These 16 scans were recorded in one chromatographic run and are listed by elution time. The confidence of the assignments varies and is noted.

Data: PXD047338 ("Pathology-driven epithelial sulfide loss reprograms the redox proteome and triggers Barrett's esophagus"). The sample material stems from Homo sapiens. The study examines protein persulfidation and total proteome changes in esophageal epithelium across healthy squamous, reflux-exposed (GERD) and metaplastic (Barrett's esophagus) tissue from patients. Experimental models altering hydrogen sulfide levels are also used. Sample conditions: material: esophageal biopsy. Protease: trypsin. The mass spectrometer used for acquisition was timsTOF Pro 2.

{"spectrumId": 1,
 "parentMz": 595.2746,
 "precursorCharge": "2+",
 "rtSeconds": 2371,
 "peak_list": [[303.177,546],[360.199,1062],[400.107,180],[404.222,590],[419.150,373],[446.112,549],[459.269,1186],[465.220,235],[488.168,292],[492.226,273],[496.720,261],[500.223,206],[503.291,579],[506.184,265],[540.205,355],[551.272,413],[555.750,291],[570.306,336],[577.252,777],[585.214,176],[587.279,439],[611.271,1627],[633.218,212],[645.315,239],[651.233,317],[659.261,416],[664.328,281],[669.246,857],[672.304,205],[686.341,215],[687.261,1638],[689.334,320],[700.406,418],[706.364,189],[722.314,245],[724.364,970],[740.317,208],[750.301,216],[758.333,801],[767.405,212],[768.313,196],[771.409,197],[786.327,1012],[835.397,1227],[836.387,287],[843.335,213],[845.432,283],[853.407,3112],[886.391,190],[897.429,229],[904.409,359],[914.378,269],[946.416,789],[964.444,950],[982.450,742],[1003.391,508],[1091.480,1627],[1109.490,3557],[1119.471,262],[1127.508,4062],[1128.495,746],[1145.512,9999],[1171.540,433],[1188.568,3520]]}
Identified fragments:
m/z 303.177: y3+ +AGR
m/z 404.222: y4+ +T
m/z 503.291: y5+ +V
m/z 897.429: y8+ +E(al)LQ
m/z 446.112: b3+ +YEE(al)
m/z 687.261: b5+ +LQ
m/z 786.327: b6+ +V
m/z 669.246: b5-H2O+
m/z 768.313: b6-H2O+
m/z 659.261: a5+
Putative peptide: YEELQVTAGR with an aluminium ion in place of three protons (+23.958 Da) (unlocalised) (prob. 0.40)
Precursor neutral mass: 1188.535 Da

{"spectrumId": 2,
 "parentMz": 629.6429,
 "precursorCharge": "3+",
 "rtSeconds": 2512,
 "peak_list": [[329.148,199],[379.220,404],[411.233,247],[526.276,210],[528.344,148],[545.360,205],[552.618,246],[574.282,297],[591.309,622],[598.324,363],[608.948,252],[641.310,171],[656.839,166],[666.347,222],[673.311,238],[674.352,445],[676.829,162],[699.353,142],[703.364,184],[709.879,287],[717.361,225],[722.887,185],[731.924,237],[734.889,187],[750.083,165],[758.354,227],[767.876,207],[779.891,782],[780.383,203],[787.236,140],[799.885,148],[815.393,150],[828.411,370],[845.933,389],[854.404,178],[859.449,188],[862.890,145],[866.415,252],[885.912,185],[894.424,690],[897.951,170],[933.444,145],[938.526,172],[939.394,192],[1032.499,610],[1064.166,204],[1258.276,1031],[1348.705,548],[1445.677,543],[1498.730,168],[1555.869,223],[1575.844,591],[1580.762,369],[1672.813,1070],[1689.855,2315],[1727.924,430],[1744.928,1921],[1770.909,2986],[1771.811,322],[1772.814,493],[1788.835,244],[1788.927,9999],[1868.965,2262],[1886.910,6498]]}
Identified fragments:
m/z 545.360: y4+
m/z 379.220: y6++ +PD
m/z 1445.677: y11+
m/z 779.891: y12++ +L
m/z 1672.813: y13+ +N
m/z 894.424: y14++ +D
m/z 329.148: b3+ +VDN
m/z 674.352: y11-H3PO4++
m/z 828.411: y13-NH3++
m/z 1689.855: y14-H3PO4+
m/z 885.912: y14-NH3++
m/z 1032.499: b9-H3PO4+
m/z 673.311: b12-H3PO4++
m/z 1886.910: parent+
Putative peptide: VDNLTYRTS(ph)PDTLRR (prob. 0.85) or VDNLTYRT(ph)SPDTLRR (prob. 0.05) or VDNLT(ph)YRTSPDTLRR (prob. 0.05)
Molecular formula: C76H128N25O29P; Taxon: Homo sapiens; Precursor neutral mass: 1885.907 Da

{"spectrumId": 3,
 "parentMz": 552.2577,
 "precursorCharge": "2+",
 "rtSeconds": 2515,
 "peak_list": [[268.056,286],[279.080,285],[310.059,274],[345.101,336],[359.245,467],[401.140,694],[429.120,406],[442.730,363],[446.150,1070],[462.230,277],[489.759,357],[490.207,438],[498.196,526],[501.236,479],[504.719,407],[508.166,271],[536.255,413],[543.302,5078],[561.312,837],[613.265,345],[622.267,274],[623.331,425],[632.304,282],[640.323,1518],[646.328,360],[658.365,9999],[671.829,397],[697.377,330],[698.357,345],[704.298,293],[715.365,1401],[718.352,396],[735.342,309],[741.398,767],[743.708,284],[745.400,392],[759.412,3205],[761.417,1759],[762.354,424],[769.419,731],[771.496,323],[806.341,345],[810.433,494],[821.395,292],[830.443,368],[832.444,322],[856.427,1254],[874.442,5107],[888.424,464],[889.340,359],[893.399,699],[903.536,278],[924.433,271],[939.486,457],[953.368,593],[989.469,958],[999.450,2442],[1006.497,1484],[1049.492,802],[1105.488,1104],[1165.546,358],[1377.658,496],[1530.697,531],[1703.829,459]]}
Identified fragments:
m/z 359.245: y3+ +IAR
m/z 561.312: y4+ +W(ox)
m/z 658.365: y5+ +P
m/z 759.412: y6+ +T
m/z 874.442: y7+ +D
m/z 989.469: y8+ +D
m/z 345.101: b3+ +NDD
m/z 446.150: b4+ +T
m/z 543.302: y4-H2O+
m/z 741.398: y6-H2O+
m/z 856.427: y7-H2O+
m/z 429.120: b4-NH3+
Putative peptide: NDDTPW(ox)IAR (prob. 0.75)
Precursor neutral mass: 1102.501 Da

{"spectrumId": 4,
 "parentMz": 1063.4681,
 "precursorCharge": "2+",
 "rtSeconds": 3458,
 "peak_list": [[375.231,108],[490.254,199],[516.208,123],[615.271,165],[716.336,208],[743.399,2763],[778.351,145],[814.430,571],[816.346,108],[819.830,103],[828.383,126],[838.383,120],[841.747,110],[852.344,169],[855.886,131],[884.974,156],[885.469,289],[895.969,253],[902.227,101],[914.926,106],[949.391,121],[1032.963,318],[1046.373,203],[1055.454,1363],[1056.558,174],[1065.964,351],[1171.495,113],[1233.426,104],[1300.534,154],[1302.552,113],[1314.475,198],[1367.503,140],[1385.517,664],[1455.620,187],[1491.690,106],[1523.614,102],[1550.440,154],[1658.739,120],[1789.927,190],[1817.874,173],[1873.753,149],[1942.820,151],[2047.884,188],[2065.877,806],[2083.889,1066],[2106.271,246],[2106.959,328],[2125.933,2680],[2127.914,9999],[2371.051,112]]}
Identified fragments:
m/z 375.231: y3+ +LSR
m/z 490.254: y4+ +D
m/z 743.399: y7+ +PGV
m/z 814.430: y8+ +A
m/z 885.469: y9+ +A
m/z 1171.495: y11+ +M(ox)D(al)
m/z 1300.534: y12+ +E
Putative peptide: GQVGGDVNVEM(ox)DAAPGVDLSR with an aluminium ion in place of three protons (+23.958 Da); the site is not settled (prob. 0.40)
Precursor neutral mass: 2124.922 Da

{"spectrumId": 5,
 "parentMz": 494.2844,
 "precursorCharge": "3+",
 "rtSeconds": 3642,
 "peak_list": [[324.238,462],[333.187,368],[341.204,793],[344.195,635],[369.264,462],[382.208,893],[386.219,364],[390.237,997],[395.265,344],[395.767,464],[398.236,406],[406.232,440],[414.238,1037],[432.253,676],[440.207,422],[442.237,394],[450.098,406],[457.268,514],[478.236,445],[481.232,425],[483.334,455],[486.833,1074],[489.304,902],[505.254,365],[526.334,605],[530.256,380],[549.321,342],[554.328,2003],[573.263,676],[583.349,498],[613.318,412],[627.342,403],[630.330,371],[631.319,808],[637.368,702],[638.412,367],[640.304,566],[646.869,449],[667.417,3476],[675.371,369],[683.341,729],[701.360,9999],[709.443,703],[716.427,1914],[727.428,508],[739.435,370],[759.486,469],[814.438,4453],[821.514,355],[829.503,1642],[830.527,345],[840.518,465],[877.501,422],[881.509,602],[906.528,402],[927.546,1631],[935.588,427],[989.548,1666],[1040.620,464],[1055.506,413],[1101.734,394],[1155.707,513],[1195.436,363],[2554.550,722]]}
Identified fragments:
m/z 333.187: y3+ +ASR
m/z 432.253: y4+ +V
m/z 630.330: y6+ +T(-h2o)D
m/z 701.360: y7+ +A
m/z 814.438: y8+ +I
m/z 1040.620: y10+ +IL
m/z 344.195: b4+
m/z 554.328: b6+ +PI
m/z 667.417: b7+ +L
m/z 414.238: y4-H2O+
m/z 530.256: y5-NH3+
m/z 683.341: y7-H2O+
m/z 526.334: a6+
m/z 395.265: internal-APIL
Putative peptide: SGKAPILIAT(-h2o)DVASR (prob. 0.75) or SGKAPILIATD(-h2o)VASR (prob. 0.15)
Taxon: Homo sapiens; Precursor neutral mass: 1479.831 Da

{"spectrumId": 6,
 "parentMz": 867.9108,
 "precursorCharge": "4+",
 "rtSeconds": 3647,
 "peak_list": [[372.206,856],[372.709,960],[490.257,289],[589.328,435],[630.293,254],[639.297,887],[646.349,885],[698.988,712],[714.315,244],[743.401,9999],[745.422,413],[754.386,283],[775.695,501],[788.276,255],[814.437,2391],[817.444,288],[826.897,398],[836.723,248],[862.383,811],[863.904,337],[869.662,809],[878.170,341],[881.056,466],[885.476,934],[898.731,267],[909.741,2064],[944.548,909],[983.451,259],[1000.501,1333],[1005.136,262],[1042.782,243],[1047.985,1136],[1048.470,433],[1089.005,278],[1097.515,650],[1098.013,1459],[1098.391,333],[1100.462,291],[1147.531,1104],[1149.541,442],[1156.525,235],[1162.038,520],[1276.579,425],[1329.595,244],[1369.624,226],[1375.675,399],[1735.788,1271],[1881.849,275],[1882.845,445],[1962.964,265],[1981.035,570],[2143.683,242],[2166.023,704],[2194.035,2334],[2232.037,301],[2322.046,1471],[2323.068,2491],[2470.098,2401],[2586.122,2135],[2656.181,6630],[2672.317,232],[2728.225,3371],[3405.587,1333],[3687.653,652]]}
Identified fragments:
m/z 490.257: y4+
m/z 589.328: y5+ +V
m/z 646.349: y6+ +G
m/z 743.401: y7+ +P
m/z 372.206: y7++
m/z 814.437: y8+ +A
m/z 885.476: y9+ +A
m/z 1000.501: y10+ +D
m/z 372.709: y7++ iso1
Putative peptide: KNHEEEMNALRGQVGGEIN(deam)VEMDAAPGVDLSR picked at isotope +2 (prob. 0.20) or KN(deam)HEEEMNALRGQVGGEINVEMDAAPGVDLSR picked at isotope +2 (prob. 0.15) or KNHEEEMN(deam)ALRGQVGGEINVEMDAAPGVDLSR picked at isotope +2 (prob. 0.10) or KNHEEEMNALRGQVGGEINVEMDAAPGVDLSR picked at isotope +3 (prob. 0.05)
Precursor neutral mass: 3467.614 Da (M+2 peak)

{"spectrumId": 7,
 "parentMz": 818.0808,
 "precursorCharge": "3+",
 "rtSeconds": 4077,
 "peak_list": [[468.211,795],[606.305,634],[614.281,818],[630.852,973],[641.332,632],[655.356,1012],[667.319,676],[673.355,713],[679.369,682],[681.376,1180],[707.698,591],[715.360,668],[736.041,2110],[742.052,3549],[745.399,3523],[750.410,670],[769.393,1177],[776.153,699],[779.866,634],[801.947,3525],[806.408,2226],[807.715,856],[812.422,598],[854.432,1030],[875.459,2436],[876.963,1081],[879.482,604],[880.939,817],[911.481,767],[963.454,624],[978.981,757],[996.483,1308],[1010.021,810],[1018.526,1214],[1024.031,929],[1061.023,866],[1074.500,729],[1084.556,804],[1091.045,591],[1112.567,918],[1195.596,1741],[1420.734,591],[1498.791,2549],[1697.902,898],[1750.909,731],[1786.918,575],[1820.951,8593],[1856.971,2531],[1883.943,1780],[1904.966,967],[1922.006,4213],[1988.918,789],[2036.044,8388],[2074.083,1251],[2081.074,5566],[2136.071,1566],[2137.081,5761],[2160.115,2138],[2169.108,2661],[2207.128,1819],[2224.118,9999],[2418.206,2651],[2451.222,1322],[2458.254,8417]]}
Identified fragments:
m/z 630.852: y10++
m/z 681.376: y11++ +T
m/z 745.399: y12++ +Q
m/z 801.947: y13++ +I
m/z 875.459: y14++ +M(ox)
m/z 1820.951: y15+ +A
m/z 1922.006: y16+ +T
m/z 2036.044: y17+ +N
m/z 1018.526: y17++
m/z 2137.081: y18+ +T
m/z 2224.118: y19+ +S
m/z 1112.567: y19++
m/z 963.454: b9+
m/z 1904.966: y16-NH3+
m/z 1010.021: y17-NH3++
m/z 2160.115: y19-CH4SO+
m/z 2207.128: y19-NH3+
m/z 614.281: b6-H2O+
m/z 880.939: b16-H2O++
m/z 812.422: parent-NH3+++
Putative peptide: EVSTNTAM(ox)IQTS(fo)KTEITELRR (prob. 0.30) or EVSTNTAM(ox)IQTSKTEIT(fo)ELRR (prob. 0.25) or EVSTNTAM(ox)IQTSKT(fo)EITELRR (prob. 0.25) or EVSTNTAM(ox)IQTSK(fo)TEITELRR (prob. 0.05)
Taxon: Homo sapiens; Precursor neutral mass: 2451.221 Da

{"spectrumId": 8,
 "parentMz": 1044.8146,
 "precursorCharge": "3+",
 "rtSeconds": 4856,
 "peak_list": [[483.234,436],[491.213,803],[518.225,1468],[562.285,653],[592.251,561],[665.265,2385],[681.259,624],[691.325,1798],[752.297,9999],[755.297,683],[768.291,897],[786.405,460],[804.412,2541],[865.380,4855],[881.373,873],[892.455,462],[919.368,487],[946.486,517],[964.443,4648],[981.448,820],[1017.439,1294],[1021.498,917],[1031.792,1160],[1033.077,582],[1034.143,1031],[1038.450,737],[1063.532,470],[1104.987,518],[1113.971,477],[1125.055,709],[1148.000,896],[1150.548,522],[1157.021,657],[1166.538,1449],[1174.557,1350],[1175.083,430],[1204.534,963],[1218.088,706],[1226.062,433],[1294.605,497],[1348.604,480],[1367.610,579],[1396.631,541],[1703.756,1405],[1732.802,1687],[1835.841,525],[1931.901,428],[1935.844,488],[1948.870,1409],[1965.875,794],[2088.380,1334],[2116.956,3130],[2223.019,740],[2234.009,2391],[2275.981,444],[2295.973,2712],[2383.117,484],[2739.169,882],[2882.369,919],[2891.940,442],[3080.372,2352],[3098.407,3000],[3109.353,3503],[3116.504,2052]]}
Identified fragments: none
Putative peptide: none found
Precursor neutral mass: 3131.422 Da

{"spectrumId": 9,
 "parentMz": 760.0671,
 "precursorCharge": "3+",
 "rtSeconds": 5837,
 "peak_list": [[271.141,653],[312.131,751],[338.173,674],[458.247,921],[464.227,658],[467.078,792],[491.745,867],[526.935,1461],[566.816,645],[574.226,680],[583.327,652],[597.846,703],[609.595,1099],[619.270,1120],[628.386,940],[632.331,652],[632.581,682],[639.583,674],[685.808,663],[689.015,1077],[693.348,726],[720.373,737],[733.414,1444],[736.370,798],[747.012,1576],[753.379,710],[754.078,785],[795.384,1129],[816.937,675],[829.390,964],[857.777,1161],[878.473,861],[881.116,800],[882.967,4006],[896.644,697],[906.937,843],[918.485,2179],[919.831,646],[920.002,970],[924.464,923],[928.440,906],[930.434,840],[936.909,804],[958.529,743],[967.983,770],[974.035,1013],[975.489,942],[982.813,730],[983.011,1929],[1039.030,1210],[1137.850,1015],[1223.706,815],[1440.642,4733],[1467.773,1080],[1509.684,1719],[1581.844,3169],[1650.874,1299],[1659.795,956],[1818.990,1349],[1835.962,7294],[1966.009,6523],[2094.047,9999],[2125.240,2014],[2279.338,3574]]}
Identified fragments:
m/z 583.327: y4+
m/z 1650.874: y13+
m/z 882.967: y14++ +N
m/z 1835.962: y15+ +A
m/z 918.485: y15++
m/z 983.011: y16++ +E
m/z 2094.047: y17+ +E
m/z 816.937: y13-H2O++
Putative peptide: ALEEANADLEVK(fo)IRDWHLK (prob. 0.30)
Precursor neutral mass: 2277.179 Da

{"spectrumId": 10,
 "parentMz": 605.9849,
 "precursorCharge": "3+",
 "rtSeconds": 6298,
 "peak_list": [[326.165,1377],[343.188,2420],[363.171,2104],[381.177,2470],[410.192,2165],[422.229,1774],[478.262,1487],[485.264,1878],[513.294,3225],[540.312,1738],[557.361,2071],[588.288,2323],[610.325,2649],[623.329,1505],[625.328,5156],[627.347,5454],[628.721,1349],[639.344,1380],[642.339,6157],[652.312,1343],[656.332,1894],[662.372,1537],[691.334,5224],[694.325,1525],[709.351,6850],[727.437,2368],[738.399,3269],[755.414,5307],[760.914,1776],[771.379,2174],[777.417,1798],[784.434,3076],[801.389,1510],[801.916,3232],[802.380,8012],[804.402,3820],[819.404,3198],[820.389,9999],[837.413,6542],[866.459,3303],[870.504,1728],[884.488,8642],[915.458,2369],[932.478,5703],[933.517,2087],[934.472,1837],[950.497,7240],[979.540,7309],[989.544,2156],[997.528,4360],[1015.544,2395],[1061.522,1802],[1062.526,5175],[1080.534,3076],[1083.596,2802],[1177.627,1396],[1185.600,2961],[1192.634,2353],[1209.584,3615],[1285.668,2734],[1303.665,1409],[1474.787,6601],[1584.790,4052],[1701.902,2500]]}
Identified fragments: none
Putative peptide: none found
Precursor neutral mass: 1814.933 Da

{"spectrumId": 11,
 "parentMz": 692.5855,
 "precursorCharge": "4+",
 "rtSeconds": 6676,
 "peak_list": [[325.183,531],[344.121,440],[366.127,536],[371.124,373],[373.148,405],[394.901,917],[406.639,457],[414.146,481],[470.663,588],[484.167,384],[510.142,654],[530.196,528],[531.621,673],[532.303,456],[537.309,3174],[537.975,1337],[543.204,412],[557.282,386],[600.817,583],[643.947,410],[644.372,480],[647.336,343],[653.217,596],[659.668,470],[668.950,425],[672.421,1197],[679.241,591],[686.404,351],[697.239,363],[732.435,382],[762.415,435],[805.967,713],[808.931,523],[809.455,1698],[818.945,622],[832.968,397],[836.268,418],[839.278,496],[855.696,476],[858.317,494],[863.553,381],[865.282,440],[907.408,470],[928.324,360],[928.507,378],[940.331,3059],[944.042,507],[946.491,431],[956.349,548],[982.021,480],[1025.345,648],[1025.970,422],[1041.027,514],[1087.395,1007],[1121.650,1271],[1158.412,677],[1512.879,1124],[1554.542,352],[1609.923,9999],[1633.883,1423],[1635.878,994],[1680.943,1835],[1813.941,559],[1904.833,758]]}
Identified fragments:
m/z 672.421: y6+
m/z 1512.879: y13+
m/z 1609.923: y14+ +P
m/z 537.309: y14+++
m/z 1680.943: y15+ +A
m/z 697.239: b7+
m/z 940.331: b10+ +EGG
m/z 1087.395: b11+ +F
m/z 1158.412: b12+ +A
m/z 865.282: b9-H2O+
Putative peptide: DATNVGDEGGFAPNILENKEGLELLK with an aluminium ion in place of three protons (+23.958 Da) (unlocalised) (prob. 0.40)
Precursor neutral mass: 2766.313 Da

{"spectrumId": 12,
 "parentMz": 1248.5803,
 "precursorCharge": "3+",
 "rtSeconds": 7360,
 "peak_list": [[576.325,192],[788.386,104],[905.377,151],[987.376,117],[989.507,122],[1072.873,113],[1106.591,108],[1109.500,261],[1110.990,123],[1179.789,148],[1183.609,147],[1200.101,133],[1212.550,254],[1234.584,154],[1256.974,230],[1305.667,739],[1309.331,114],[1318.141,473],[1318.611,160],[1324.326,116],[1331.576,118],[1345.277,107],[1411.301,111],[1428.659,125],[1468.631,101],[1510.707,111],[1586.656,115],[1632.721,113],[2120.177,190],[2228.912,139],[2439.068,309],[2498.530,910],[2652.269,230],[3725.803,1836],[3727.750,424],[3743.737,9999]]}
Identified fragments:
m/z 1109.500: y9+
m/z 2228.912: y19+
m/z 2439.068: y21+ +PI
m/z 576.325: b5+
m/z 788.386: b7+ +PD
m/z 1305.667: b12+
m/z 1318.141: b24++
m/z 1632.721: b30++
m/z 3743.737: parent+
Putative peptide: KIGYNPDTVAFVPISGWNGDNM(ox)LEPSANM(diox)PWFK (prob. 0.15) or KIGYNPDTVAFVPISGWNGDNM(ox)LEPSANMPW(diox)FK (prob. 0.10) or KIGYNPDTVAFVPISGW(ox)NGDNMLEPSANM(diox)PWFK (prob. 0.05)
Precursor neutral mass: 3742.719 Da

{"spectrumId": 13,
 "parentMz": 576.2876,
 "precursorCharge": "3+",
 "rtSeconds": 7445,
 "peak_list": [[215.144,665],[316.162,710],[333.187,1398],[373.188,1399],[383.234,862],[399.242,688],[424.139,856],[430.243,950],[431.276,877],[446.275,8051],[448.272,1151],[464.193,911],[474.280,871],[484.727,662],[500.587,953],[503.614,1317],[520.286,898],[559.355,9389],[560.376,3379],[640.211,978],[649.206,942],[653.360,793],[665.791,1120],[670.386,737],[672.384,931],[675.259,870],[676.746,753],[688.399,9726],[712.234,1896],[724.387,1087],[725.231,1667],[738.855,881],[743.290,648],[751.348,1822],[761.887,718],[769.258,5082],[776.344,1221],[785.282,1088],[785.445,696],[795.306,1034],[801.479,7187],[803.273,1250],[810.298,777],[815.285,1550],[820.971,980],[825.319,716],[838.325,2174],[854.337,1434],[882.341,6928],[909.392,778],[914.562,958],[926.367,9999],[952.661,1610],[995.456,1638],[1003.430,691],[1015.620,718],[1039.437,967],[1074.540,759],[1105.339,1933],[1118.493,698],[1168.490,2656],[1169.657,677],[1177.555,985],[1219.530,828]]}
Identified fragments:
m/z 333.187: y3+ +ASR
m/z 446.275: y4+ +L
m/z 559.355: y5+ +I
m/z 688.399: y6+ +E
m/z 801.479: y7+ +I
m/z 914.562: y8+ +L
m/z 1015.620: y9+ +T
m/z 712.234: b7+
m/z 926.367: b9+ +TL
m/z 1039.437: b10+ +I
m/z 1168.490: b11+ +E
m/z 316.162: y3-NH3+
m/z 670.386: y6-H2O+
Putative peptide: GLGTDEDTLIEILASR with an aluminium ion in place of three protons (+23.958 Da); the site is not settled (prob. 0.40)
Precursor neutral mass: 1725.841 Da

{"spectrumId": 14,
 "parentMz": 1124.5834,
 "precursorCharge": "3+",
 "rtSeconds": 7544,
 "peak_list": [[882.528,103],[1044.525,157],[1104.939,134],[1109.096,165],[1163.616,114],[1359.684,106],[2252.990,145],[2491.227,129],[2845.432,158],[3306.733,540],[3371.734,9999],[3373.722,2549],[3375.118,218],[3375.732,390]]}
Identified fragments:
m/z 1044.525: y10+
m/z 2491.227: y22+
m/z 2845.432: y25+ +QLI
m/z 3371.734: parent+
Putative peptide: VADKIQLINNMLDKVNEM(diox)IIGGGM(ox)AFTFLK (prob. 0.20) or VADKIQLINNM(diox)LDKVNEMIIGGGM(ox)AFTFLK (prob. 0.15)
Precursor neutral mass: 3370.728 Da

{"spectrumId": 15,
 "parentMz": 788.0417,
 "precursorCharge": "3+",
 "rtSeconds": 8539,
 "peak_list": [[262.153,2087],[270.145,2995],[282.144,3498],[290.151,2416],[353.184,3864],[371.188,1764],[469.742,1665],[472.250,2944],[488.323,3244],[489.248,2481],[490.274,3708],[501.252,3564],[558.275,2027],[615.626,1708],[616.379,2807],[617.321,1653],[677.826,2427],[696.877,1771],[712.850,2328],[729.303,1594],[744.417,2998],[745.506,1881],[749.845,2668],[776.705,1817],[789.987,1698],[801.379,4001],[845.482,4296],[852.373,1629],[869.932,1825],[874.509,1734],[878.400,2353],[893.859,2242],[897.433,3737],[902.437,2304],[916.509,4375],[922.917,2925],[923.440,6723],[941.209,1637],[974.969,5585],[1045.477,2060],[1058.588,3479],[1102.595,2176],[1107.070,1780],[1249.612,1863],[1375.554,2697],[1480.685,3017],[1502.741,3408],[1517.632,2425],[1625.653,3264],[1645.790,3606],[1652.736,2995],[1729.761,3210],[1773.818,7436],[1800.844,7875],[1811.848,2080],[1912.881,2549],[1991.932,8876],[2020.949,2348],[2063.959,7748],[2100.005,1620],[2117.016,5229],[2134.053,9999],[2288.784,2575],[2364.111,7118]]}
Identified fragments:
m/z 262.153: y2+ +SR
m/z 488.323: y4+ +LL
m/z 616.379: y5+ +Q
m/z 845.482: y7+ +TQ
m/z 916.509: y8+ +A
m/z 1102.595: y10+ +DA
m/z 677.826: y12++ +D(al)L
m/z 749.845: y14++ +GS
m/z 1645.790: y15+ +F
m/z 1773.818: y16+ +Q
m/z 1991.932: y18+ +FA
m/z 2134.053: y20+ +AA
m/z 371.188: b4+
m/z 1375.554: b13+
m/z 1517.632: b15+ +AA
m/z 1480.685: y14-H2O+
m/z 878.400: y16-H2O++
m/z 2117.016: y20-NH3+
m/z 282.144: b3-H2O+
m/z 353.184: b4-H2O+
m/z 1729.761: b17-NH3+
m/z 290.151: internal-AAF
Putative peptide: EVAAFAQFGSDLDAATQQLLSR with an aluminium ion in place of three protons (+23.958 Da); the site is not settled (prob. 0.90)
Taxon: Homo sapiens; Precursor neutral mass: 2361.103 Da

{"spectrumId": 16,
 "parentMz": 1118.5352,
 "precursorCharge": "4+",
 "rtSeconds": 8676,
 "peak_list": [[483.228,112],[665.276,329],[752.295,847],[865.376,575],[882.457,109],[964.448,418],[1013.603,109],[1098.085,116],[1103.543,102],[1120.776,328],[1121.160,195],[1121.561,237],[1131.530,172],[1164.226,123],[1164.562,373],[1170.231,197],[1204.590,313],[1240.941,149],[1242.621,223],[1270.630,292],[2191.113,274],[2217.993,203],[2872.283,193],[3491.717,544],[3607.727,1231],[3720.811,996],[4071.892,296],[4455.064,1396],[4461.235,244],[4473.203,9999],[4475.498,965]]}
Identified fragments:
m/z 665.276: y5+
m/z 752.295: y6+ +S
m/z 865.376: y7+ +L
m/z 964.448: y8+ +V
m/z 4071.892: y35+
m/z 1131.530: b10+
m/z 1103.543: b19++
Putative peptide: VDALIDEIDFLRTLYDAELSQMQSHISDTSVVLSM(ox)DNNR picked at isotope +1 (prob. 0.45) or VDALIDEIDFLRTLYDAELSQMQ(deam)SHISDTSVVLSM(ox)DNNR (prob. 0.05) or VDALIDEIDFLRTLYDAELSQ(deam)MQSHISDTSVVLSM(ox)DNNR (prob. 0.05)
Precursor neutral mass: 4470.112 Da (M+1 peak)